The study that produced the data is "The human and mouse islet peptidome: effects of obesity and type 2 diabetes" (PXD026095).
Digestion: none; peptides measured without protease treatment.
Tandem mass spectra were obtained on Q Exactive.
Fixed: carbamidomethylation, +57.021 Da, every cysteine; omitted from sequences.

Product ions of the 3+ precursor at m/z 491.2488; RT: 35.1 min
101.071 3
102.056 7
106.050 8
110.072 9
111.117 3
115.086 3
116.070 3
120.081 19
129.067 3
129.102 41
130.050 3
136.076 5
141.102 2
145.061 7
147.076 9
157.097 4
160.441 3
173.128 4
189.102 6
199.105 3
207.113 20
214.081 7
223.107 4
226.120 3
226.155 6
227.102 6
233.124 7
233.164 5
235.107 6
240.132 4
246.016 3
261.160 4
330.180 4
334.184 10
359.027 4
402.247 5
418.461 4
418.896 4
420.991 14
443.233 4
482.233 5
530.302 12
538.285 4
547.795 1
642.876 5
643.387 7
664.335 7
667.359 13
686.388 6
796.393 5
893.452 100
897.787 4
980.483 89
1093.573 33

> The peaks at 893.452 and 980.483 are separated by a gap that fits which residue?
Taking the difference yields 87.031, in agreement with serine (S), residue mass 87.032.

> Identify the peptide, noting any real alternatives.
GSSFLSPEHQRVQ (99%)

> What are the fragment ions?
y7 893.452; y8 980.483; y9 1093.573; int. SF-CO 207.113; imm(F) 120.081; y5 667.359; y4 530.302; y5^2+ 334.184; y1 147.076; imm(H) 110.072; b3-H2O 214.081; imm(E) 102.056; y11^2+ 664.335; b2 145.061; int. SF 235.107; int. PE 227.102; int. FL-CO 233.164; y6 796.393; y3 402.247; y8-NH3^2+ 482.233; int. FL 261.160; y9-H2O^2+ 538.285; int. PE-CO 199.105; imm(Q) 101.071; y1-NH3 130.050

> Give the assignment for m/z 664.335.
mz=664.335; ion=y11^2+; description=the last 11 residues (SFLSPEHQRVQ), charge 2+

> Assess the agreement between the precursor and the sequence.
m/z (calc) = 491.2478; error = +2.1 ppm.